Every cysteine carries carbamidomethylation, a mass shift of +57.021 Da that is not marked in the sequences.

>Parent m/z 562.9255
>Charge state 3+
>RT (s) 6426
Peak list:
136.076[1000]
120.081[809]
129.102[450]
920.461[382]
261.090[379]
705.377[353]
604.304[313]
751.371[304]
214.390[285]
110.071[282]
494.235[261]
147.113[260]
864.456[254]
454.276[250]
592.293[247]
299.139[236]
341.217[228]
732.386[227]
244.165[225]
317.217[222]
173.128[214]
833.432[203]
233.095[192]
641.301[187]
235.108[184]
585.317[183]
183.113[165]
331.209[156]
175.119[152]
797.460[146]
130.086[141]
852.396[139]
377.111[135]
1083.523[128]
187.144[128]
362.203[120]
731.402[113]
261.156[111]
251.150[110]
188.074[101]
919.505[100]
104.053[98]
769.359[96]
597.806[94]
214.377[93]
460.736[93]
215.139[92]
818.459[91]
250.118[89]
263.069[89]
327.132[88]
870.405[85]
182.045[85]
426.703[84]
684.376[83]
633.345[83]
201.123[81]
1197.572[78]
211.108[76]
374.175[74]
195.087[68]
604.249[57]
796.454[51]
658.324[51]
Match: LNDM(ox)NYSTFMHGLK, 99%
Chemical formula: C73H111N19O23S2 | Calculated monoisotopic mass: 1685.7542 Da | Precursor mass error: +0.3 ppm | Matched intensity: 42% | Bonds covered: 9 of 13 | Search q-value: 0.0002 | Precursor neutral mass: 1685.755 Da | Stretches of unproven order: L1-M4, G12-L13
Ion assignments: 104.053 = imm(M), 110.071 = imm(H), 120.081 = imm(F), 129.102 = y1-H2O, 130.086 = y1-NH3, 136.076 = imm(Y), 147.113 = y1, 211.108 = b2-NH3, 317.217 = y3, 377.111 = int(NDM(ox)), 454.276 = y4, 460.736 = y8++, 585.317 = y5, 732.386 = y6, 833.432 = y7, 920.461 = y8, 1083.523 = y9, 1197.572 = y10
Another precursor seems to contribute: HLENFQTIITETNK (3+), giving 251.150 = b2, 261.156 = y2, 362.203 = y3, 494.235 = b4, 592.293 = y5, 641.301 = b5, 705.377 = y6, 769.359 = b6, 818.459 = y7, 870.405 = b7, 919.505 = y8

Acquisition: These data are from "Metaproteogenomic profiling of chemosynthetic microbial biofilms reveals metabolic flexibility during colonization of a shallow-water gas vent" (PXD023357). Experimental condition: organism: microbial mat metagenome (Epsilon- and Gammaproteobacteria); material: filamentous microbial biofilm; setting: shallow-water marine gas vent, about 3 m depth; extract: total protein, Laemmli buffer and urea, in-gel trypsin digest; method: label-free nanoLC-MS/MS, C18, Q Exactive HF, data-dependent acquisition. Proteins were digested with trypsin.